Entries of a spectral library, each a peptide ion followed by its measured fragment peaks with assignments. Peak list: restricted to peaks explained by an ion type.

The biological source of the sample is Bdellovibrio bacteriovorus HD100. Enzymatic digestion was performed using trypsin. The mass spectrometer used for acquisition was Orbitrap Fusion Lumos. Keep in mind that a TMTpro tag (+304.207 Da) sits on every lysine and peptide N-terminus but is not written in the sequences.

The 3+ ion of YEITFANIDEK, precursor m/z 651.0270
[120.08,72] imm. F
[200.14,7] internal NI-CO
[219.11,4] internal FA
[221.13,6] internal TF-CO
[228.13,5] internal NI
[229.12,4] internal ID
[249.12,6] internal TF
[305.21,12] intact tag
[320.16,3] internal TFA
[333.15,7] internal FAN
[440.28,3] a1
[451.32,53] y1
[468.28,18] b1
[562.30,2] y7-NH3^2+
[562.35,14] y2-H2O
[569.32,4] a2
[580.36,45] y2
[597.32,73] b2
[677.38,9] y3-H2O
[682.41,8] a3
[695.39,100] y3
[710.40,59] b3
[783.46,3] a4
[793.44,84] b4-H2O
[808.47,14] y4
[811.45,87] b4
[905.49,4] y5-NH3
[922.52,11] y5
[930.52,6] a5
[940.51,10] b5-H2O
[958.52,21] b5
[976.53,2] y6-NH3
[993.55,4] y6
[1029.56,19] b6
[1115.61,4] a7
[1143.60,18] b7
Confidence: firm